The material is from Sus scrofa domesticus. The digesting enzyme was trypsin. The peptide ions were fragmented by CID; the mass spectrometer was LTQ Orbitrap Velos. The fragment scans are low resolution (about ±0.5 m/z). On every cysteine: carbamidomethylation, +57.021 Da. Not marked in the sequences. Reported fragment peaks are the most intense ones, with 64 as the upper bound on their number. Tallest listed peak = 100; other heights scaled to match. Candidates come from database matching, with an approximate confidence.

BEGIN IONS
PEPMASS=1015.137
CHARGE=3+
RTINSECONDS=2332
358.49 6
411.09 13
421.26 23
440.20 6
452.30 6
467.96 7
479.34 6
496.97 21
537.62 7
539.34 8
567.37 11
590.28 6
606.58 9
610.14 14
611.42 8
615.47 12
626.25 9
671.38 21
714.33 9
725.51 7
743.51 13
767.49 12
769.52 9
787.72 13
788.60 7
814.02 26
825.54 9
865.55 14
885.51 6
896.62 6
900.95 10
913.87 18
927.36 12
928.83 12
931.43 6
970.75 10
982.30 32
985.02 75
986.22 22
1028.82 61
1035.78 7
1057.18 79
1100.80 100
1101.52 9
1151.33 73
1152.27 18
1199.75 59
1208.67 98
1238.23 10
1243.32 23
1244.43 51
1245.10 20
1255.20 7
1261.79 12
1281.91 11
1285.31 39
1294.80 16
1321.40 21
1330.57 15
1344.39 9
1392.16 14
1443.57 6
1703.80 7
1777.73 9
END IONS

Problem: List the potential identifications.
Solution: LEAAATADTSGSPAGTTTVAAESSEREGYSR - almost certain, 99%

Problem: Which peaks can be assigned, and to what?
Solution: 611.42 y5, 767.49 y6, 896.62 y7, 1199.75 y10, 671.38 y12 2+, 900.95 y17 2+, 985.02 y19 2+, 1028.82 y20 2+, 1057.18 y21 2+, 1100.80 y22 2+, 1151.33 y23 2+, 1208.67 y24 2+, 1244.43 y25 2+, 1294.80 y26 2+, 1330.57 y27 2+, 931.43 b10, 1281.91 b27 2+, 539.34 b6-H2O, 725.51 b8-H2O, 913.87 b21-H2O 2+